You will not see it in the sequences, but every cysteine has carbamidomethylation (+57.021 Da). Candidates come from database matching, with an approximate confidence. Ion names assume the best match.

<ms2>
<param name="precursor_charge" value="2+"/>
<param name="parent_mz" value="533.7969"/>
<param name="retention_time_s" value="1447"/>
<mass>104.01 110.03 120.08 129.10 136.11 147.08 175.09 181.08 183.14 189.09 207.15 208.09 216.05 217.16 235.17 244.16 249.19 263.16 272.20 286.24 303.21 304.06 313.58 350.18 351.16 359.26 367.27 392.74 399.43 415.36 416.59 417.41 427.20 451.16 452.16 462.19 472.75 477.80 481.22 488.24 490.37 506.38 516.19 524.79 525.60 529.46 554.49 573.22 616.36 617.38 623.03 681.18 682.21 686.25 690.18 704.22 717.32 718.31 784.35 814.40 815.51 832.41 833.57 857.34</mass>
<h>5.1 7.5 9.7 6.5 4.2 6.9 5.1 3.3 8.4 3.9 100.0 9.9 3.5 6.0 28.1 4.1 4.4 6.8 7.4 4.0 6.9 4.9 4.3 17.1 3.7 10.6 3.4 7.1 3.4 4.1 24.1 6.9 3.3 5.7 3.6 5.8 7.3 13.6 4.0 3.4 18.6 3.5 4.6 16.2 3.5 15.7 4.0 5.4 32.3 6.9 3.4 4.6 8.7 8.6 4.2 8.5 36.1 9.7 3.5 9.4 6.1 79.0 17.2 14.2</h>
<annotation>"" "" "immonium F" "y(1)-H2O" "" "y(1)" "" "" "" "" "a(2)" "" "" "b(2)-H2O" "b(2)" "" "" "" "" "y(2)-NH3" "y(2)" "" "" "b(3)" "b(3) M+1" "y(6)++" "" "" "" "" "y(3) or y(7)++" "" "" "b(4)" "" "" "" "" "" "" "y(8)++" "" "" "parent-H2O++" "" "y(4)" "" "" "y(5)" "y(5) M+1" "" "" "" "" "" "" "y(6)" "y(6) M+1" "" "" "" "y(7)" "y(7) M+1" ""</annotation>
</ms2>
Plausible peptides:
* SFDTSLIRK (99%)
PTMs: none
Precursor mass error: -2.4 ppm
Intensity explained: 66%
Bonds covered: 7 of 8
Protein match: Renin receptor (ATP6AP2, O75787)
Protein positions: 268-276
Taxon: Homo sapiens

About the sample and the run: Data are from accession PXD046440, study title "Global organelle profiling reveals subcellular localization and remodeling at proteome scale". Species listed for the study: Homo sapiens and Human coronavirus OC43. Experimental condition: strain: HEK293; material: cells. Proteins were proteolysed with trypsin. Acquisition details: instrument Orbitrap Fusion Lumos, fragmentation HCD. Fragment tolerance: 0.5 m/z.